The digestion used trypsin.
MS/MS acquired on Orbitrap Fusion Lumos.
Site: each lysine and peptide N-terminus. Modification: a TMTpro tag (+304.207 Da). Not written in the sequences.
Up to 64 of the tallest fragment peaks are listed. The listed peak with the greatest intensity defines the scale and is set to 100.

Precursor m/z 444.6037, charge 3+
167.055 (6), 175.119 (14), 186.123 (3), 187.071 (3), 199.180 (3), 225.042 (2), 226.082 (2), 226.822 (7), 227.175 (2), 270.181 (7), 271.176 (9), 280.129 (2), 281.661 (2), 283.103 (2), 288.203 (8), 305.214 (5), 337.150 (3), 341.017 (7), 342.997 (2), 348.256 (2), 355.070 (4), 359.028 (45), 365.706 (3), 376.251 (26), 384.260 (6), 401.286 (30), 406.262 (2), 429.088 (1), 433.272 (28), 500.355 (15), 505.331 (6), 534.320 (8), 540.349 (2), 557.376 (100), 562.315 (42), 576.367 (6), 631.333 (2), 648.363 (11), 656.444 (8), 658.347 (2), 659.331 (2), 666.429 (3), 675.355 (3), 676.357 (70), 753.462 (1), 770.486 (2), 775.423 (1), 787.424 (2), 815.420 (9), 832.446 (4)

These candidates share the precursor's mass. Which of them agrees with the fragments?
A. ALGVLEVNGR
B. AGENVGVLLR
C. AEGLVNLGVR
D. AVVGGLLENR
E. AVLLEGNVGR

Selected: B, AGENVGVLLR. Compare the matched b and y ions: 2 for A, 13 for B, 4 for C, 2 for D and 2 for E.

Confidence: high, 99%
Fragment annotation: [(175.12, "y1"), (187.07, "internal GE"), (199.18, "internal LL-CO"), (227.18, "internal LL"), (270.18, "internal GVL"), (271.18, "y2-NH3"), (288.20, "y2"), (305.21, "cleaved tag"), (348.26, "a1"), (376.25, "b1"), (384.26, "y3-NH3"), (401.29, "y3"), (433.27, "b2"), (500.36, "y4"), (534.32, "a3"), (540.35, "y5-NH3"), (557.38, "y5"), (562.32, "b3"), (648.36, "a4"), (656.44, "y6"), (658.35, "b4-H2O"), (659.33, "b4-NH3"), (676.36, "b4"), (753.46, "y7-NH3"), (770.49, "y7"), (775.42, "b5"), (815.42, "b6-NH3"), (832.45, "b6")]